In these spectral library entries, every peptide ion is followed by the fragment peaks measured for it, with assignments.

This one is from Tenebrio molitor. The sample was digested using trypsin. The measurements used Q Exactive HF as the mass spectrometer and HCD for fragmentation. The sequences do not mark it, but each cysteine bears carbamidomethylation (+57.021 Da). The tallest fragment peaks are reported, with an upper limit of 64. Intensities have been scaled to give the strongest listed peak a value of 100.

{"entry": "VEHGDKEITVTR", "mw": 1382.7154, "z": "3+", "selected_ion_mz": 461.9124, "mz_array": [110.0719,120.0814,129.1027,136.0760,141.1025,149.0450,167.0559,169.0972,171.0773,175.1192,181.0975,189.0873,195.0877,199.1809,199.9483,201.1237,212.1028,227.1756,229.1169,244.1649,259.1398,272.1710,276.1675,298.2122,310.1151,313.6852,326.6761,341.0179,343.2083,349.2039,359.0290,360.1909,366.1773,375.2359,385.8768,398.1862,429.0891,440.2272,445.1207,457.2537,458.2628,476.2840,489.7589,491.2600,498.2681,514.3124,529.3111,538.2222,543.3016,549.2430,569.3058,578.3123,589.3697,590.3808,626.3643,633.8279,643.3530,675.2371,697.4012,718.4111,777.3489,806.4161,810.4831,1018.5464], "intensity_array": [21,8,24,19,7,4,8,7,5,14,4,7,5,63,18,15,4,40,5,4,5,6,9,7,5,41,6,7,4,18,100,6,5,15,7,4,37,6,5,12,5,50,8,6,6,7,27,4,5,7,14,15,19,5,51,5,11,4,80,8,6,7,7,6], "label": ["imm(H)","","","","","","","","","y1","","","","","","a2","b4++","","b2","","y2-NH3","","y2","","internal-HGD","","","","","","","","b3","y3","y10+++","b7++","","","","","","y4","","","","","","b5","","","y10-H2O++","y10++","y5","","","y11-H2O++","","","","y6","b7-H2O","","","y9"]}
Assignment confidence: very high, 99%